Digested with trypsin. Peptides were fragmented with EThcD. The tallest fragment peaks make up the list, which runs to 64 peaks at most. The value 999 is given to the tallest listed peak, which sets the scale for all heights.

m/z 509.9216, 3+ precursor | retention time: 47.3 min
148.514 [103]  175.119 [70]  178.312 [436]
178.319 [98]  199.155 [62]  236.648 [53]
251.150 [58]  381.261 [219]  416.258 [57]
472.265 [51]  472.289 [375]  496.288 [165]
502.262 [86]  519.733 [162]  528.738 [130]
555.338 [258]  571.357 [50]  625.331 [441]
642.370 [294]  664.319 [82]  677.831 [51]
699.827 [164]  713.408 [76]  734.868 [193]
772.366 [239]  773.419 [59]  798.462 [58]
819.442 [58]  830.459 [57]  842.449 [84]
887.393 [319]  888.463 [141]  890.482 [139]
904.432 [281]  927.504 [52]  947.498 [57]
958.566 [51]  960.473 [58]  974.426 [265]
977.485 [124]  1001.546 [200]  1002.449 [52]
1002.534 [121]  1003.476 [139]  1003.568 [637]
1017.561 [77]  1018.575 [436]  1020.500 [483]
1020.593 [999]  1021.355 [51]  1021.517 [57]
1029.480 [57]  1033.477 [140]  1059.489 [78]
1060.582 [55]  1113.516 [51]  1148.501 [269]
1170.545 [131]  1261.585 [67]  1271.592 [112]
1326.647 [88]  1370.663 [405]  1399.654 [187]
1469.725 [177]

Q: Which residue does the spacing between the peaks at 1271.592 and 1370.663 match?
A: A difference of 99.071 is observed; it matches valine (V), residue mass 99.068.

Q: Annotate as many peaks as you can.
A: 625.33 is c5, 1370.66 is c12, 472.29 is y4, 887.39 is c7, 642.37 is z6, 904.43 is z8, 1148.50 is z10, 974.43 is c8, 555.34 is z5, 772.37 is c6, 381.26 is c3, 1399.65 is z12+H, 496.29 is c4, 699.83 is z12++, 519.73 is b9-H2O++, 1033.48 is z9, 1170.55 is c10, 528.74 is b9++, 1271.59 is c11, 175.12 is y1, 1261.59 is z11, 773.42 is y7, 251.15 is b2, 236.65 is y4++, 571.36 is y5

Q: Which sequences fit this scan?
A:
* LHIDEM[Oxidation]DSVPTVR (prob. 99%)

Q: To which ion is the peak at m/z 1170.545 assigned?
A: Ion: c10. m/z: 1170.545. Corresponds to the first 10 residues (LHIDEMDSVP), charge 1+.

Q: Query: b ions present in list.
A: b2 and b9.

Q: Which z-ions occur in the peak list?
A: z5, z6, z8, z9, z10, z11 and z12.